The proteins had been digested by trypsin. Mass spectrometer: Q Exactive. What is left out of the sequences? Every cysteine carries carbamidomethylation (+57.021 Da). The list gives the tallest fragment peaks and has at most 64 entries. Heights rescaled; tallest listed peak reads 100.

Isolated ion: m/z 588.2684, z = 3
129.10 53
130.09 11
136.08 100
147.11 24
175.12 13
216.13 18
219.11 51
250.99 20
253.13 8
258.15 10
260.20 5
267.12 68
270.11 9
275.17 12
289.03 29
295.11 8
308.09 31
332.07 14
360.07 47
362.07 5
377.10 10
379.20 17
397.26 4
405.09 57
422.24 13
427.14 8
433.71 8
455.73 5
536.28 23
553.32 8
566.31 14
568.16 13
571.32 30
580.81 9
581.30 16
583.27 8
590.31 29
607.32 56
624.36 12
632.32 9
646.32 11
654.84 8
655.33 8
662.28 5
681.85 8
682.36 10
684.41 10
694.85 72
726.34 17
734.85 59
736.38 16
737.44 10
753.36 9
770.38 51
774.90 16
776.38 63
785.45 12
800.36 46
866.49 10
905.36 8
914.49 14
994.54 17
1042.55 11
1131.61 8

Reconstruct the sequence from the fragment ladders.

A neutral mass of 1761.783 Da follows from the precursor at m/z 588.2684 with charge 3+.

For the y series, read from the C-terminus and start from water plus a proton (19.018):
y1 147.11: +128.09 = K
y2 260.20: +113.09 = L/I
y3 397.26: +137.06 = H
y5 571.32: +174.06 = maybe S + S
y6 684.41: +113.09 = L/I
y7 785.45: +101.04 = T
y8 914.49: +129.04 = E
y9 1042.55: +128.06 = Q
Last y ion to whole peptide (MH+): 720.24 = unidentified residues

Putting the steps together: [720.24 Da]QETL[174.06 Da]HLK. This is not a full sequence. L is written for L/I.

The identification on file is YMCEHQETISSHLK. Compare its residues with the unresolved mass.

The gap of 720.24 is YMC(cam)EH, calculated 720.236.
The gap of 174.06 is SS, calculated 174.064.
Its calculated mass is 1761.781 Da, and the precursor gives 1761.783.

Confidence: 99%
Explained peaks:
- y1-H2O, 129.10
- y1-NH3, 130.09
- imm Y, 136.08
- y1, 147.11
- y2, 260.20
- a2, 267.12
- b2, 295.11
- y3, 397.26
- internal-CEH, 427.14
- y5, 571.32
- y10-H2O^2, 581.30
- y10^2, 590.31
- y11-NH3^2, 646.32
- y11^2, 654.84
- y11^2 13C, 655.33
- y6, 684.41
- y12-NH3^2, 726.34
- y12^2, 734.85
- y7, 785.45
- y13^2, 800.36
- y8, 914.49
- y9, 1042.55